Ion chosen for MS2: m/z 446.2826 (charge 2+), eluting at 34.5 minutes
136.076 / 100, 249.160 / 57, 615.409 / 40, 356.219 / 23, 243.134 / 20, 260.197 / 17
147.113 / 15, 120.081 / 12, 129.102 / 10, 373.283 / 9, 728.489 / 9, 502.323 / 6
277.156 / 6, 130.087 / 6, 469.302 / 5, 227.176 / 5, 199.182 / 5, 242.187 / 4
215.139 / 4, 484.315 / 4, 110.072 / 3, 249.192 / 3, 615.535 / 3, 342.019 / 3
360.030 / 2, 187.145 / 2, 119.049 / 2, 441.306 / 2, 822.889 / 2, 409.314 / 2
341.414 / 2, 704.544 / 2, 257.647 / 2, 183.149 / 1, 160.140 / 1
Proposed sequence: YILEILK
Estimated probability: 40%
Other candidates: YLIELIK, probability 40%; YILEIIK, probability 15%
What each peak is, taking the likeliest candidate: y1-H2O at 129.102 | y1-NH3 at 130.087 | Imm-Y at 136.076 | y1 at 147.113 | int. IL-CO at 199.182 | int. LE-CO at 215.139 | int. IL at 227.176 | y2-H2O at 242.187 | int. LE at 243.134 | a2 at 249.160 | y2 at 260.197 | b2 at 277.156 | int. ILE at 356.219 | y3 at 373.283 | int. ILEI at 469.302 | y4-H2O at 484.315 | y4 at 502.323 | y5 at 615.409 | y6 at 728.489

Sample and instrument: Sample details: organism: Plasmodium falciparum; strain: NF54; extract: streptavidin pull-down of biotinylated proteins; method: nanoLC-MS/MS Orbitrap Exploris 480 DDA positive mode. Protease used: trypsin. Fragmentation by HCD.